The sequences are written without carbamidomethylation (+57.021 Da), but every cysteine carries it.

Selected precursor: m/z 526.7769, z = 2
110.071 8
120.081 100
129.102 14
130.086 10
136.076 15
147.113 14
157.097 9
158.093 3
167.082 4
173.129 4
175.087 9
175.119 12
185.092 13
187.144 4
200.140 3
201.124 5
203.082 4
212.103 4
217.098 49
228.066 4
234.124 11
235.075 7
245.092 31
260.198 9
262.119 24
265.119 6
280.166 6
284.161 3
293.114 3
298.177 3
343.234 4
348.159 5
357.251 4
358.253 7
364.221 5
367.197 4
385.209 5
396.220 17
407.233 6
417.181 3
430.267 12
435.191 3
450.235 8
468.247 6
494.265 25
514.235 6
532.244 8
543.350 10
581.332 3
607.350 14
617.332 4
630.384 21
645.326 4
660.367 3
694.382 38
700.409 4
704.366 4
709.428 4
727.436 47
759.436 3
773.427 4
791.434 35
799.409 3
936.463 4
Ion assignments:
y1+ 147.113
y2+ 260.198
y3+ 407.233
y4+ 494.265
y5+ 607.350
y6+ 694.382
y7+ 791.434
y7++ 396.220
b2+ 262.119
y1-H2O+ 129.102
y1-NH3+ 130.086
y3-CH4SO+ 343.234
y4-CH4SO+ 430.267
y5-CH4SO+ 543.350
y6-CH4SO+ 630.384
y7-CH4SO+ 727.436
y7-H2O+ 773.427
y7-CH4SO++ 364.221
b2-NH3+ 245.092
a2+ 234.124
internal PS-CO 157.097
internal PS-H2O 167.082
internal SI-CO 173.129
internal PS 185.092
internal SI 201.124
internal NP 212.103
internal SM(ox) 235.075
internal PSI-H2O 280.166
internal PSI 298.177
internal ISM(ox) 348.159
internal PSIS 385.209
internal SISM(ox) 435.191
internal PSISM(ox) 532.244
internal PSISM(ox)I 645.326
imm. F 120.081
Assignment: FNPSISM(ox)IK
Confidence in the match: confident
Lower-ranked matches: none
Modified residues: oxidation on M7 | Elemental formula: C47H77N11O14S | Precursor error: +1.9 ppm | Explained intensity: 74% | Source protein: Cullin-2 (CUL2, Q13617) | Taxon: Homo sapiens | Stretches of unproven order: F1-N2

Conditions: The sample comes from Homo sapiens. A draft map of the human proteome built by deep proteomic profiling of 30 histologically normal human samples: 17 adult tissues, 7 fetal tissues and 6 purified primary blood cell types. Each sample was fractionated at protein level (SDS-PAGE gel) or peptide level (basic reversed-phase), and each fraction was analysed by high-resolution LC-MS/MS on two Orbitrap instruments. Enzyme used for proteolysis: trypsin. Fragmentation by HCD.